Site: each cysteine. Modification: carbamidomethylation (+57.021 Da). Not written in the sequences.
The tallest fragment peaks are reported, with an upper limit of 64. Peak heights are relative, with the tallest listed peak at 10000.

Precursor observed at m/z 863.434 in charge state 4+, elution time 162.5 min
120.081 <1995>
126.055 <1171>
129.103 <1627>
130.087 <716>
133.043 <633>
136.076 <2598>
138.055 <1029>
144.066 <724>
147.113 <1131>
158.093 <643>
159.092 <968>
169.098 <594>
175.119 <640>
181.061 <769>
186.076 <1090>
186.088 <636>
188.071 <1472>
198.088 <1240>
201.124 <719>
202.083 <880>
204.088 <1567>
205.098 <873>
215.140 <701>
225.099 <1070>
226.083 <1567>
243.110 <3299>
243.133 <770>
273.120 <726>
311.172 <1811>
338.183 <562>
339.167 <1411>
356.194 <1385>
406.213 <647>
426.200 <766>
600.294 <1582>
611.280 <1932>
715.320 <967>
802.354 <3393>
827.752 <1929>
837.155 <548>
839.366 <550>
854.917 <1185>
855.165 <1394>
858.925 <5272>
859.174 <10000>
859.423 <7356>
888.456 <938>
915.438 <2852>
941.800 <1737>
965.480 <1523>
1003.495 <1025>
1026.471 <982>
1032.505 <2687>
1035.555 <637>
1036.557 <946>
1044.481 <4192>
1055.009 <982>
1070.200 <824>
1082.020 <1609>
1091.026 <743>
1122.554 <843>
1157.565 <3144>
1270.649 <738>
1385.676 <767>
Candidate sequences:
1. QNISNACGTIALVHSVANNTDIIELSDGHMQK (99%)
Formula: C143H236N44O51S2
Cleavages seen: 17 of 31
Source protein: Ubiquitin carboxyl-terminal hydrolase (101746072, E5EVW1)
Species: Bombyx mori
Observed mass: 3449.707 Da
What each peak is:
147.113: y1
406.213: y3
600.294: y5
715.320: y6
802.354: y7
915.438: y8
1044.481: y9
1157.565: y10
1270.649: y11
1385.676: y12
1055.009: y19++
888.456: y25+++
941.800: y26+++
965.480: y27+++
1003.495: y28+++
1032.505: y29+++
1070.200: y30+++
243.110: b2
356.194: b3
1091.026: b21++
129.103: y1-H2O
130.087: y1-NH3
1026.471: y9-H2O
225.099: b2-H2O
226.083: b2-NH3
338.183: b3-H2O
339.167: b3-NH3
426.200: b4-NH3
611.280: b6-NH3
1082.020: b21-H2O++
858.925: precursor-H2O++++
859.174: precursor-NH3++++
158.093: internal NA-CO
186.088: internal NA
201.124: internal IS
202.083: internal SN
215.140: internal TI
243.133: internal IE
273.120: internal SNA
133.043: C(cam) immonium
859.423: precursor-NH3++++ isotope

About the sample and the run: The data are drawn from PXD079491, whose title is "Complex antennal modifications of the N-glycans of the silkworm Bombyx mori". Organism: Bombyx mori. Recorded for this sample: extract: HILIC glycopeptide enrichment, trypsin in-solution digest. Digestion: trypsin. Which instrument and fragmentation? Q Exactive HF and HCD.